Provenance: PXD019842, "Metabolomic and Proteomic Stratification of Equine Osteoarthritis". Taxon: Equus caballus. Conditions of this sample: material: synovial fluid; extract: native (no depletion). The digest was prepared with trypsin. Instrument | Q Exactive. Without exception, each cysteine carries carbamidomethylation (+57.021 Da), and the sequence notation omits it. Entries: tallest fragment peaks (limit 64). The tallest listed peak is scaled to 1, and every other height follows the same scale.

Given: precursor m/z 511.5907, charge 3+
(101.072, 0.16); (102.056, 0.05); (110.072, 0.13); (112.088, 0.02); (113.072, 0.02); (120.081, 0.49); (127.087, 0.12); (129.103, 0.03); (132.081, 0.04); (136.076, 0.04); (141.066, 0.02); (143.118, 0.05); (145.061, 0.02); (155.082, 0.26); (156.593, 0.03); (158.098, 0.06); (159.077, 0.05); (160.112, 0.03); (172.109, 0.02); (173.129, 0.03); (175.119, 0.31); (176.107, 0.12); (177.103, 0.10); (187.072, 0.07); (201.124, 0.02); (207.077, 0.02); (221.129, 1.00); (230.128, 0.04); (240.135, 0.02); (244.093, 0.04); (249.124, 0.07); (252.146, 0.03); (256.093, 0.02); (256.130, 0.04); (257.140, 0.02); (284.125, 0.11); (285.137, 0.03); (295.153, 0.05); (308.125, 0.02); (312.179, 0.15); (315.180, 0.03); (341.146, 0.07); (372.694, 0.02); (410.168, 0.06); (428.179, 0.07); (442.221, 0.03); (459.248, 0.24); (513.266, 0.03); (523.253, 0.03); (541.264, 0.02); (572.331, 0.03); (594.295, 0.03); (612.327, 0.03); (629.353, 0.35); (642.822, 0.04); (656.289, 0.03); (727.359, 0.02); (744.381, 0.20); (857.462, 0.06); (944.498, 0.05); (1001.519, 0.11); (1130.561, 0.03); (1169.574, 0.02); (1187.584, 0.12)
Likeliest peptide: TFPGEGSLDGLFHR 0.99
Monoisotopic mass: 1531.7419 Da; Matched intensity: 83%; Bond coverage: 12 of 13; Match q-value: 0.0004; Neutral mass: 1531.750 Da
Fragment ions:
221.13	a2
120.08	imm(F)
629.35	y5
175.12	y1
155.08	internal-PG
459.25	y3
744.38	y6
312.18	y2
110.07	imm(H)
1187.58	y11
127.09	internal-PG-CO
1001.52	y9
284.13	internal-PGE
428.18	internal-PGEGS
341.15	internal-PGEG
187.07	internal-GE
249.12	b2
857.46	y7
159.08	internal-GE-CO
295.15	y2-NH3
944.50	y8
102.06	imm(E)
230.13	y3(2+)
244.09	internal-GEG
642.82	y12(2+)
1130.56	y10
315.18	y5(2+)
173.13	internal-SL-CO
572.33	y4
442.22	y3-NH3
285.14	internal-FH
612.33	y5-NH3
594.30	y11(2+)
156.59	y2(2+)
145.06	internal-GS
112.09	imm(R-NH3)
727.36	y6-NH3
257.14	internal-FH-CO
201.12	internal-SL
541.26	internal-PGEGSL
1169.57	y11-H2O
372.69	y6(2+)